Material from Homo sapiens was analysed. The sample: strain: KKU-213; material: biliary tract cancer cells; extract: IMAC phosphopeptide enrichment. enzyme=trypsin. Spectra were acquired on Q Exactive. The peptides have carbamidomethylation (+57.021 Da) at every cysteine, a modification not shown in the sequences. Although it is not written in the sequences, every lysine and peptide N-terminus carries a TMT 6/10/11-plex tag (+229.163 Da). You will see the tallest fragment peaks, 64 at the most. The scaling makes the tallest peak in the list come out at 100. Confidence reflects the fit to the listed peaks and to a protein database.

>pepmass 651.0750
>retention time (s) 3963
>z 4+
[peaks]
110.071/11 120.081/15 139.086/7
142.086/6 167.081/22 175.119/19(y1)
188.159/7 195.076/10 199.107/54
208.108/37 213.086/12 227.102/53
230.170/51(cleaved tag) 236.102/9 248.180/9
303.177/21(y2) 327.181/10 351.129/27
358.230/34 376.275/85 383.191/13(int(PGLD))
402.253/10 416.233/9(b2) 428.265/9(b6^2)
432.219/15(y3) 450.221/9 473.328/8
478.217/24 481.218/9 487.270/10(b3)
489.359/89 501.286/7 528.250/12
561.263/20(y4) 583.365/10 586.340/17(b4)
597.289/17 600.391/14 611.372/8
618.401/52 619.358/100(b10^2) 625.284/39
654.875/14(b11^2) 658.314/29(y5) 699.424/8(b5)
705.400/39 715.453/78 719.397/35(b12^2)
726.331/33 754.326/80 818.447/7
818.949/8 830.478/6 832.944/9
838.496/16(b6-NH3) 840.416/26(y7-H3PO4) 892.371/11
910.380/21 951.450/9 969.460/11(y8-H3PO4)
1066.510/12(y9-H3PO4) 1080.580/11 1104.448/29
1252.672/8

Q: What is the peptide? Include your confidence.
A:
- GEAVLRPGLDAEPELS(ph)PEEQR 0.99

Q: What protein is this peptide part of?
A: Protein cholesin (CHLSN, Q9BRJ6), residues 44 to 64.

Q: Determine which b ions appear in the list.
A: b2, b3, b4, b5, b6, b10, b11 and b12.